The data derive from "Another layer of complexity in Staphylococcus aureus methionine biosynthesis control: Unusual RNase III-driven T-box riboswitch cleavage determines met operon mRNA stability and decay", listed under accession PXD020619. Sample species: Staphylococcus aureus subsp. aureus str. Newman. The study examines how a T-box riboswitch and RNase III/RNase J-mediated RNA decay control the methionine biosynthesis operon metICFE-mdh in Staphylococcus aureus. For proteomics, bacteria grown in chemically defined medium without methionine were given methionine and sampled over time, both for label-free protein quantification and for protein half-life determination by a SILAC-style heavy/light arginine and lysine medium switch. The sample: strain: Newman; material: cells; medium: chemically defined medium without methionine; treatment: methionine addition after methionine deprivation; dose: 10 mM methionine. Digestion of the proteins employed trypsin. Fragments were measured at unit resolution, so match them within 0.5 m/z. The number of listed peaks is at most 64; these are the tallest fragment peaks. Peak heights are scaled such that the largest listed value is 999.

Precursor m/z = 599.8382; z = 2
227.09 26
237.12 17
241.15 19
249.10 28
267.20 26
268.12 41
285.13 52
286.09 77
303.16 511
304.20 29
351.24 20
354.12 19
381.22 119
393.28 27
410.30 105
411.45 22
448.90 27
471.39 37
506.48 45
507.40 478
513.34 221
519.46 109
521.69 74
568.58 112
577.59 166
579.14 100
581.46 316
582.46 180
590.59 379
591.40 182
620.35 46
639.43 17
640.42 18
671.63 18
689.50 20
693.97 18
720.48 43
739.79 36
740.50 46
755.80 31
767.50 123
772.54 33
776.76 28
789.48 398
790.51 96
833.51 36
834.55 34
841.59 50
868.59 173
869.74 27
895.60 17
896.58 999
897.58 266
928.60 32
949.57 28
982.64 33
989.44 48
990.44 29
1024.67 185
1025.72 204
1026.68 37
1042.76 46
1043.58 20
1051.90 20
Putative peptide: [Carbamidomethyl]-VPRPIFEQR - 85%
Modified residues: carbamidomethylation on the N-terminus
Chemical formula: C54H87N17O14
Calculated mass: 1197.6618 Da
Intensity explained: 60%
Organism: Staphylococcus aureus
Measured neutral mass: 1197.662 Da
Residues whose order the peaks leave open: P2-R3
What each peak is: {"y(2)": 303.16, "y(4)": 579.14, "y(6)": 789.48, "y(8)": 1042.76, "b(3)": 410.30, "b(4)": 507.40, "b(5)": 620.35, "b(6)": 767.50, "b(7)": 896.58, "b(8)": 1024.67, "y(2)-18": 285.13, "y(6)-17": 772.54, "y(7)-17": 928.60, "b(3)-17": 393.28, "a(7)": 868.59, "parent-18(2+)": 590.59, "b(3) M+1": 411.45, "y(6) M+1": 790.51, "b(7) M+1": 897.58, "y(8) M+1": 1043.58}